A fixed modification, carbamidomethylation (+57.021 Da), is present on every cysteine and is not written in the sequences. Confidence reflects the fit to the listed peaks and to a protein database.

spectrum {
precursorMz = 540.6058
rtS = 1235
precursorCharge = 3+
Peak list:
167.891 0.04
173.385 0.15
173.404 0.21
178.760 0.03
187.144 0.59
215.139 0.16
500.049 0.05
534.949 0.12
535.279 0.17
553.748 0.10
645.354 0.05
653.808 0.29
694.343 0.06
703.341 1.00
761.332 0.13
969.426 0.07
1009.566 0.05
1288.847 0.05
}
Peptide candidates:
* TIVSIHAHPDDEASK (0.90)
PTMs: none
Elemental formula: C69H110N20O25
Bonds covered: 5 of 14
From protein: Mycothiol S-conjugate amidase (mca1, A0A0D8FYB5)
Species: Ferrimicrobium acidiphilum
Measured neutral mass: 1618.796 Da
Marked peaks: 761.332 y(7) | 969.426 y(9) | 553.748 y(10)++ | 653.808 y(12)++ | 703.341 y(13)++ | 215.139 b(2) | 187.144 a(2)

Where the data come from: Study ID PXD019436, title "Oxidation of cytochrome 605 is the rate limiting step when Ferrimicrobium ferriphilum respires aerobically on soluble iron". The specimen is from Ferrimicrobium acidiphilum DSM 19497. The sample: run type: fraction series; strain: DSM 19497; material: cells; fraction: basic reverse phase fraction 05. The proteins underwent trypsin digestion. The spectra come from Orbitrap Fusion, and fragmentation was by HCD.